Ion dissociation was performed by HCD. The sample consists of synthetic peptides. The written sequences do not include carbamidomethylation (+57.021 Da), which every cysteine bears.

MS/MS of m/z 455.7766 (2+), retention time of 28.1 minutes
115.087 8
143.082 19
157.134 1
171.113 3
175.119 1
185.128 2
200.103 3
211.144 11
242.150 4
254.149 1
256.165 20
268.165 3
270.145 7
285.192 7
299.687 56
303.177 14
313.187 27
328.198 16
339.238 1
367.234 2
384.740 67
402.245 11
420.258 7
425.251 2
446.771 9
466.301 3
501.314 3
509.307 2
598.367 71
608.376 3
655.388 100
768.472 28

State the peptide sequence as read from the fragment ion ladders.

The precursor sits at m/z 455.7766 with charge 2+, so the neutral mass is 909.539 Da.

y series, C-terminal end first, starting from the mass of water plus a proton (19.018):
y1 175.119: +156.101 = R
y? 303.177: +128.058 = maybe Q, or A + G; order not shown
y? 402.245: +99.068 = V
y? 501.314: +99.069 = V
y? 598.367: +97.053 = P
y? 655.388: +57.021 = G
y? 768.472: +113.084 = L/I
Delta (MH+ - last y): 142.07 = a gap consistent with A + A

b series read N-terminus first; origin at a proton (1.007):
b2 143.082: +142.075 = a gap consistent with A + A
b3 256.165: +113.083 = L/I
b4 313.187: +57.022 = G
b6 509.307: +196.120 = maybe P + V; order not shown
b7 608.376: +99.069 = V
The gap from the last b ion to the whole peptide (MH+, less water) is 284.16, which corresponds to maybe Q + R; order not shown

Result: [142.075 Da]LGPVV[128.058 Da]R, incomplete where a mass is shown. Each L may be isoleucine.

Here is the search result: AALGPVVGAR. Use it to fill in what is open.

142.075: AA, 142.074 by calculation
128.058: GA, 128.059 by calculation
Peptide mass: 909.540 Da (calculated).

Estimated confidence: secure
Fragment matches: 115.087 a(2)+; 143.082 b(2)+; 157.134 int. AL-CO; 171.113 int. LG; 175.119 y(1)+; 185.128 int. AL; 242.150 int. ALG; 254.149 int. GPV; 256.165 b(3)+; 268.165 int. LGP; 285.192 a(4)+; 299.687 y(6)++; 303.177 y(3)+; 313.187 b(4)+; 328.198 y(7)++; 367.234 int. LGPV; 384.740 y(8)++; 402.245 y(4)+; 420.258 y(9)++; 446.771 parent-H2O++; 501.314 y(5)+; 509.307 b(6)+; 598.367 y(6)+; 608.376 b(7)+; 655.388 y(7)+; 768.472 y(8)+